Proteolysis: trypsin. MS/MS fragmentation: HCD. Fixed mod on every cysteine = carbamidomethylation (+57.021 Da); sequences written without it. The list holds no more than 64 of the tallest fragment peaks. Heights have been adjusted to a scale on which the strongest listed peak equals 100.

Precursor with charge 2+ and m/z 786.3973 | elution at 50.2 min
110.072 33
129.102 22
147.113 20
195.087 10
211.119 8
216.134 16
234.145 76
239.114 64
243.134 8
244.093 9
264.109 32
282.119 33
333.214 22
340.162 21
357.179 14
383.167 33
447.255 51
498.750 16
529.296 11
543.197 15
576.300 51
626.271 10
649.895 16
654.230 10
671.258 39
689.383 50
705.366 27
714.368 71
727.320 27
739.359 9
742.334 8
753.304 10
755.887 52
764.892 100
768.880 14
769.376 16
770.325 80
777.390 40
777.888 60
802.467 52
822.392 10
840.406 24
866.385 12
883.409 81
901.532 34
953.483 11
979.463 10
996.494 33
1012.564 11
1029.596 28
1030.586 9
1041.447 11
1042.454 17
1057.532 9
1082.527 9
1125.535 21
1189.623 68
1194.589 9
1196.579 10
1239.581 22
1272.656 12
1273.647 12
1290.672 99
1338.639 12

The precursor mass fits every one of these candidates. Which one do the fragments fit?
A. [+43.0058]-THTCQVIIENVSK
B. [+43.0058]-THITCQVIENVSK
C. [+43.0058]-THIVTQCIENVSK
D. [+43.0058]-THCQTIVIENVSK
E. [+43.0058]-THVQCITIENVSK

A. In terms of matched b and y ions, the counts are 23 for A, 15 for B, 15 for C, 17 for D and 15 for E.

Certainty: very strong
Interpreted peaks: Imm-H 110.072, y1-H2O+ 129.102, y1+ 147.113, int(HT-CO) 211.119, y2-H2O+ 216.134, y2+ 234.145, int(HT) 239.114, int(IE) 243.134, int(EN) 244.093, b2-H2O+ 264.109, b2+ 282.119, y3+ 333.214, int(IEN) 357.179, b3+ 383.167, y4+ 447.255, b8++ 498.750, b4+ 543.197, y5+ 576.300, b5-NH3+ 654.230, b5+ 671.258, y6+ 689.383, y12-H2O++ 705.366, y12++ 714.368, a6+ 742.334, b6-NH3+ 753.304, b6+ 770.325, precursor-H2O++ 777.390, precursor-NH3++ 777.888, y7+ 802.467, b7-NH3+ 866.385, b7+ 883.409, y8+ 901.532, b8-NH3+ 979.463, b8+ 996.494, y9-NH3+ 1012.564, y9+ 1029.596, b9+ 1125.535, y10+ 1189.623, b10+ 1239.581, y11-H2O+ 1272.656, y11-NH3+ 1273.647, y11+ 1290.672, b11+ 1338.639